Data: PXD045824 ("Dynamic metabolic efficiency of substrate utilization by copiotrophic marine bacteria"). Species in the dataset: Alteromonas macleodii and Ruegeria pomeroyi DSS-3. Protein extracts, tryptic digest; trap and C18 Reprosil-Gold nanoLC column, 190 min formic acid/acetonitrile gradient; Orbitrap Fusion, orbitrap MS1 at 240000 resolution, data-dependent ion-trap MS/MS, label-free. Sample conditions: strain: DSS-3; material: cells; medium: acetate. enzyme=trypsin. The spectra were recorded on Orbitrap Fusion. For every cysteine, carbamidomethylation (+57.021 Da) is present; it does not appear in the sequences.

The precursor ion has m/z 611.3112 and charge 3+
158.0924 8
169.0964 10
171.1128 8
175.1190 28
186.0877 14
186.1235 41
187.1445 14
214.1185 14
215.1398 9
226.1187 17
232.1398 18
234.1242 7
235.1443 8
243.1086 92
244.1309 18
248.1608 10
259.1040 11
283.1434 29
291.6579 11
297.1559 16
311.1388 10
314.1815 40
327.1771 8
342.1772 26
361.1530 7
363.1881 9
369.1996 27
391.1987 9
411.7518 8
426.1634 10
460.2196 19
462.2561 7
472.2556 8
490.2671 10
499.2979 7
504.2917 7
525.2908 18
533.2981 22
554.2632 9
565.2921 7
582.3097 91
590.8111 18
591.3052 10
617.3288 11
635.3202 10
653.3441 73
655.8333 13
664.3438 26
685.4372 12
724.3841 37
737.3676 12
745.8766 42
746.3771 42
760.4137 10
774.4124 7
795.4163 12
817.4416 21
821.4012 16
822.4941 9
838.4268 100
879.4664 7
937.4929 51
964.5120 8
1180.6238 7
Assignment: GANVYFDKVNAAGGVHGR (99%)
Mods: none | Calculated monoisotopic mass: 1830.9125 Da | Mass error: -0.4 ppm | Share of listed intensity explained: 77% | Bonds covered: 14 of 17 | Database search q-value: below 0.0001 | Source protein: Branched-chain amino acid ABC transporter, periplasmic substrate-binding protein (SPO1846, Q5LSC2) | Species: Ruegeria pomeroyi | Order not fixed by the main ion series: G1-N3, G14-V15
Matched peaks: 158.0924 -> y1-17, 175.1190 -> y1, 186.0877 -> internal-AN, 186.1235 -> internal-NV-28, 214.1185 -> internal-NV, 232.1398 -> y2, 243.1086 -> b3, 244.1309 -> internal-DK, 283.1434 -> y6-17^2+, 291.6579 -> y6^2+, 311.1388 -> internal-YF, 314.1815 -> a4, 327.1771 -> y7^2+, 342.1772 -> b4, 369.1996 -> y3, 391.1987 -> internal-FDK, 426.1634 -> internal-YFD, 490.2671 -> internal-FDKV, 525.2908 -> y5, 533.2981 -> y11^2+, 554.2632 -> internal-YFDK, 582.3097 -> y6, 590.8111 -> y12^2+, 653.3441 -> y7, 655.8333 -> y13-17^2+, 664.3438 -> y13^2+, 724.3841 -> y8, 737.3676 -> y14-17^2+, 745.8766 -> y14^2+, 746.3771 -> y14^2+ isotope, 795.4163 -> y15^2+, 821.4012 -> y9-17, 838.4268 -> y9, 937.4929 -> y10, 1180.6238 -> y12